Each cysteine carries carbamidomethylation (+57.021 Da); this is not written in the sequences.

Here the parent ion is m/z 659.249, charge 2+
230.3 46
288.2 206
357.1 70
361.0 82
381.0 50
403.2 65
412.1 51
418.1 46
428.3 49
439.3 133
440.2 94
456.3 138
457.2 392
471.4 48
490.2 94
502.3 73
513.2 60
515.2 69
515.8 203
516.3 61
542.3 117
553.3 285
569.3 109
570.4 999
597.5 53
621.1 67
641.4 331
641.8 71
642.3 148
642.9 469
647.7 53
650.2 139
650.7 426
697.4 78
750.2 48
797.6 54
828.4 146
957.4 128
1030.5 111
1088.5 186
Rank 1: NDMEMEYEEK
Match confidence: 0.99
Could also be: none close
PTMs: none
Calculated monoisotopic mass: 1316.4901 Da
Matched intensity: 22%
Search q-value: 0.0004
Source protein: EML-like second beta-propeller domain-containing protein (AB1Y20_022749, A0AB34JKH3)
Protein positions: 708-717
Stretches of unproven order: N1-D2, Y7-K10
Fragment assignments:
230.3 46 b2
288.2 206 n/a
357.1 70 n/a
361.0 82 b3
381.0 50 n/a
403.2 65 n/a
412.1 51 n/a
418.1 46 n/a
428.3 49 n/a
439.3 133 n/a
440.2 94 n/a
456.3 138 n/a
457.2 392 n/a
471.4 48 n/a
490.2 94 b4
502.3 73 n/a
513.2 60 n/a
515.2 69 n/a
515.8 203 n/a
516.3 61 n/a
542.3 117 n/a
553.3 285 n/a
569.3 109 n/a
570.4 999 n/a
597.5 53 n/a
621.1 67 b5
641.4 331 n/a
641.8 71 n/a
642.3 148 n/a
642.9 469 n/a
647.7 53 n/a
650.2 139 n/a
650.7 426 p-18^2+
697.4 78 y5
750.2 48 b6
797.6 54 n/a
828.4 146 y6
957.4 128 y7
1030.5 111 n/a
1088.5 186 y8

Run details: Biological source: Prymnesium parvum. Digest: trypsin. Mass spectrometer Orbitrap Fusion, fragmentation CID. Fragment m/z values are accurate only to about 0.5.